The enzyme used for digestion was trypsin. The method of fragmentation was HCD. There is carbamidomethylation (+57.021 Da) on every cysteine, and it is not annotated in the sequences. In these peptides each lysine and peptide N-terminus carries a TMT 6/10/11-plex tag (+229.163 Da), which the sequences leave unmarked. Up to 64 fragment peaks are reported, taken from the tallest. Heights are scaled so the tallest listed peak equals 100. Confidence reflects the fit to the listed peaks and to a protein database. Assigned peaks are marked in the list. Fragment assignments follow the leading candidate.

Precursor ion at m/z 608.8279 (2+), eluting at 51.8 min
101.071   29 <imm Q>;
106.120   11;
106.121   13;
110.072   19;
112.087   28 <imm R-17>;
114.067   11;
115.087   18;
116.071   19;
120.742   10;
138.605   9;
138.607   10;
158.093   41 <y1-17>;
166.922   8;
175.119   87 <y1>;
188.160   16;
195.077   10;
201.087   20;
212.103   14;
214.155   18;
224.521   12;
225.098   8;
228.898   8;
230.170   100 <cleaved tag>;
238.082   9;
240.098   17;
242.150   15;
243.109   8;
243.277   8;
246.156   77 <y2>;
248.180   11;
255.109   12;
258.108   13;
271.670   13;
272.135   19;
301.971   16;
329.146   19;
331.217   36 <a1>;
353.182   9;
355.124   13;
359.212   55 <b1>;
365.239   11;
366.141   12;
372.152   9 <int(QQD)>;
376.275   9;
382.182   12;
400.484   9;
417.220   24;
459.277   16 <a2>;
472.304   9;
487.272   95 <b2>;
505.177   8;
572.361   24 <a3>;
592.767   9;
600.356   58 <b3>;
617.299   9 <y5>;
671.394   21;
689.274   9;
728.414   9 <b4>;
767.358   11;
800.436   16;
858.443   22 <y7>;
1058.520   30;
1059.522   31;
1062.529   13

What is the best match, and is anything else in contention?
EQLQQDAR (98%)

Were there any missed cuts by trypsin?
No, none.

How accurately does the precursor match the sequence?
The calculated m/z equals 608.8278; accordingly, the error equals +0.2 ppm.

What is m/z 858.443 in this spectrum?
That's y7 at m/z 858.443, in other words the last 7 residues (QLQQDAR), charge 1+.